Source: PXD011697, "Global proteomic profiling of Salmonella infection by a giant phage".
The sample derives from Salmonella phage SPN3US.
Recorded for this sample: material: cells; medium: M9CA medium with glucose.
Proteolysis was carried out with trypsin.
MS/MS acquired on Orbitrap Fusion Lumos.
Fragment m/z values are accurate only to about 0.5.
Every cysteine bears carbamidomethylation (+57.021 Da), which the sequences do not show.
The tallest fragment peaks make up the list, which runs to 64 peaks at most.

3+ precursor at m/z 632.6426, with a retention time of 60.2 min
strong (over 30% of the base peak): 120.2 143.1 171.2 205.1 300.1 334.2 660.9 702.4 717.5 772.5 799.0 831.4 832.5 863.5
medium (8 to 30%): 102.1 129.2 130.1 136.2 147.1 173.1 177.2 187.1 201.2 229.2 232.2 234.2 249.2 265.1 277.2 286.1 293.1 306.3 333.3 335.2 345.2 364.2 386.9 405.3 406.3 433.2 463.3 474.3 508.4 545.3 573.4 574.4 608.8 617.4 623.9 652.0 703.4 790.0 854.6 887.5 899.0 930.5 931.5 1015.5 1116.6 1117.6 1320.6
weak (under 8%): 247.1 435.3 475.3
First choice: VAEYLSW(diox)GADARPDVSK
Posterior probability: 90%
PTMs: dioxidation on W7
Calculated mass: 1894.9061 Da
Error: -0.1 ppm
Share of listed intensity explained: 51%
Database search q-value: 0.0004
Neutral mass: 1894.906 Da
Order not fixed by the main ion series: G8-A9, A11-R12, P13-D14
Peak assignments:
- 129.2: y1-H2O
- 136.2: imm Y
- 143.1: a2
- 147.1: y1
- 171.2: b2
- 232.2: b4²⁺
- 234.2: y2
- 300.1: b3
- 333.3: y3
- 386.9: y7²⁺
- 463.3: b4
- 508.4: y10²⁺
- 545.3: y5
- 617.4: y11²⁺
- 652.0: y12-H2O²⁺
- 660.9: y12²⁺
- 717.5: y13²⁺
- 772.5: y7
- 790.0: y14-H2O²⁺
- 799.0: y14²⁺
- 854.6: y15-H2O²⁺
- 863.5: y15²⁺
- 887.5: y8
- 899.0: y16²⁺
- 1015.5: y10
- 1320.6: y12